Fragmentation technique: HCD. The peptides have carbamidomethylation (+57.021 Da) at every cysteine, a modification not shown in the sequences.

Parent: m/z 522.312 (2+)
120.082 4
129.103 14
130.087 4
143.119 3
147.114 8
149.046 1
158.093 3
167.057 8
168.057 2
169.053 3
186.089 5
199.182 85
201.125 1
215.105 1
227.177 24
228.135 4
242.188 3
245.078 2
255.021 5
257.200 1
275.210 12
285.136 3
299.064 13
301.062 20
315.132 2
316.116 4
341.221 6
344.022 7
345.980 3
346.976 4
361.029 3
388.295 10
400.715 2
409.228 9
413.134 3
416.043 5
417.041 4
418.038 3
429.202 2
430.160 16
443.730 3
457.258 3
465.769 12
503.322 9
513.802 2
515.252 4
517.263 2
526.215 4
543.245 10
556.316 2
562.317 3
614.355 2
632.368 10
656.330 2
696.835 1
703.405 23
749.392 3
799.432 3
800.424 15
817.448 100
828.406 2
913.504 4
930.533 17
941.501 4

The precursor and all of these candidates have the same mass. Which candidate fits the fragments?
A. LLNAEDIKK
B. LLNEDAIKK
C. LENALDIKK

A: LLNAEDIKK. Matched b and y ion counts: 13 for A, 11 for B and 7 for C.

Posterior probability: 0.99
Fragment matches: y1-H2O = 129.10, y1-NH3 = 130.09, y1 = 147.11, internal NA-CO = 158.09, internal NA = 186.09, a2 = 199.18, b2 = 227.18, internal LN = 228.14, internal IK = 242.19, internal ED = 245.08, y2-H2O = 257.20, y2 = 275.21, internal NAE = 315.13, internal AED = 316.12, b3 = 341.22, y3 = 388.30, y7-NH3(2+) = 400.72, y7(2+) = 409.23, internal AEDI = 429.20, internal NAED = 430.16, y8-NH3(2+) = 457.26, y8(2+) = 465.77, y4 = 503.32, precursor-NH3(2+) = 513.80, y5-H2O = 614.36, y5 = 632.37, b6 = 656.33, y6 = 703.41, y7-H2O = 799.43, y7-NH3 = 800.42, y7 = 817.45, y8-NH3 = 913.50, y8 = 930.53